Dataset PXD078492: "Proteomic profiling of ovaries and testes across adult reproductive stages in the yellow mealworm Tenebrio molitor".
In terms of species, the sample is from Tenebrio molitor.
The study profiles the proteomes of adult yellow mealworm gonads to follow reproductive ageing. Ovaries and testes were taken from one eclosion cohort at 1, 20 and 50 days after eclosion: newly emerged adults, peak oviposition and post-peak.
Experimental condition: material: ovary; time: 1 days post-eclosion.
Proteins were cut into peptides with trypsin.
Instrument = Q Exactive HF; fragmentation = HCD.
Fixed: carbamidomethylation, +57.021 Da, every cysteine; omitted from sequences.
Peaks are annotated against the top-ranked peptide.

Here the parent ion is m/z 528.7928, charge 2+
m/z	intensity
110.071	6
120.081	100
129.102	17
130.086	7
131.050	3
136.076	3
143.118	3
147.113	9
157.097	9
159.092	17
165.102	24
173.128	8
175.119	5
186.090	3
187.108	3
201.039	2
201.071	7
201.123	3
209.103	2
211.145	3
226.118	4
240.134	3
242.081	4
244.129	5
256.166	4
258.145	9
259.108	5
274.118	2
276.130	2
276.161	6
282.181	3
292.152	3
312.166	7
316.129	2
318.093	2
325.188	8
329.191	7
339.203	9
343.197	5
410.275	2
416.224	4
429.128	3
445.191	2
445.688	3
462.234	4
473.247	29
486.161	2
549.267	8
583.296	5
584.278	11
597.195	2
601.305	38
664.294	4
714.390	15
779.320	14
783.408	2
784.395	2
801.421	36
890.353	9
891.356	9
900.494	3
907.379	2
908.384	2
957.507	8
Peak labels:
- y6, 601.305
- y8, 801.421
- y5, 473.247
- a2, 129.102
- y7, 714.390
- y6-NH3, 584.278
- b2, 157.097
- b4-H2O, 325.188
- y10, 957.507
- y3, 329.191
- y3-NH3, 312.166
- internal-GVS, 244.129
- y6-H2O, 583.296
- y1, 175.119
- b4, 343.197
- b3, 256.166
- y4, 416.224
- internal-GVS-H2O, 226.118
- y9, 900.494
- y6-H2O(2+), 292.152
- y8-NH3, 784.395
- y8-H2O, 783.408
Peptide candidates:
- VGVSIQGSPGR - 99%
Mods: none; Formula: C44H77N15O15; Theoretical neutral mass: 1055.5724 Da; Error: -1.2 ppm; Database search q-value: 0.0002; Source protein: Apolipophorin (GEV33_014302, A0A8J6LD42); Protein positions: 1078-1088; Measured neutral mass: 1055.571 Da; Residues whose order the peaks leave open: P9-G10
Likely also present: FQDDSWEK [z=2] - y1 147.113, y3 462.234, y4 549.267, y5 664.294, y6 779.320, y7 907.379